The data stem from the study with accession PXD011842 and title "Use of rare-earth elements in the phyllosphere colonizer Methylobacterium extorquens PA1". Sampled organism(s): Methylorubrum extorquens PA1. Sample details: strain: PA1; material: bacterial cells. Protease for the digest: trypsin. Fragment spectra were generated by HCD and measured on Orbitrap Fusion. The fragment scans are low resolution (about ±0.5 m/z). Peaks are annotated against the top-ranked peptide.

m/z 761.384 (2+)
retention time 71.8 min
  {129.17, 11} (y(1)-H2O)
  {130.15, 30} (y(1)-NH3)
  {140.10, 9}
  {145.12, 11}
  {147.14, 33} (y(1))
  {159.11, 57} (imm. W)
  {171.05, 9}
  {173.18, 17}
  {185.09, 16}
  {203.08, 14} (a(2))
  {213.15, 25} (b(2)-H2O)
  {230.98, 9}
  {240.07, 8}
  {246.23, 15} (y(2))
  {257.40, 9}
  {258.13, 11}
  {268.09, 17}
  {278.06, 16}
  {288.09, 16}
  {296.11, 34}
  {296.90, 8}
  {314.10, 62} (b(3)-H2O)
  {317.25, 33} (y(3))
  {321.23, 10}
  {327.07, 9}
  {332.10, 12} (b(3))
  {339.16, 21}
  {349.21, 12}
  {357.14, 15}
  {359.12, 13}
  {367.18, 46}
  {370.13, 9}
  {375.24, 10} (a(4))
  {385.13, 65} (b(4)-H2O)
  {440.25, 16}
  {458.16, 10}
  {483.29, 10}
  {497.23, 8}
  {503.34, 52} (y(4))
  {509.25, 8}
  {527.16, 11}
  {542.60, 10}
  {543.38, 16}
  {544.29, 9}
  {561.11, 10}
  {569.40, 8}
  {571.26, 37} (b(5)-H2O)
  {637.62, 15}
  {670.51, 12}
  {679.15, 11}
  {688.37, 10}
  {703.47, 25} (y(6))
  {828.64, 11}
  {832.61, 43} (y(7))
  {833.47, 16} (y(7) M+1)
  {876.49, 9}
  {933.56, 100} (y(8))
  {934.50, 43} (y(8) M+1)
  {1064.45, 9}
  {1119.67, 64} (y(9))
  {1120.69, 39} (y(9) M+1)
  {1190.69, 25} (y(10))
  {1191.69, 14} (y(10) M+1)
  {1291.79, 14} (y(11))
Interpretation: ETTAWTETVWAVK
Estimated confidence: 99%
Mods: none
Elemental formula: C70H104N16O22
Monoisotopic mass: 1520.7511 Da
Intensity explained: 62%
Cleavages seen: 10 of 12
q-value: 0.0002
From protein: Carbamoyl phosphate synthase small chain (carA, A0AAX3WGI1)
Position in protein: 200-212
Protein's organism: Methylorubrum extorquens
Measured neutral mass: 1520.753 Da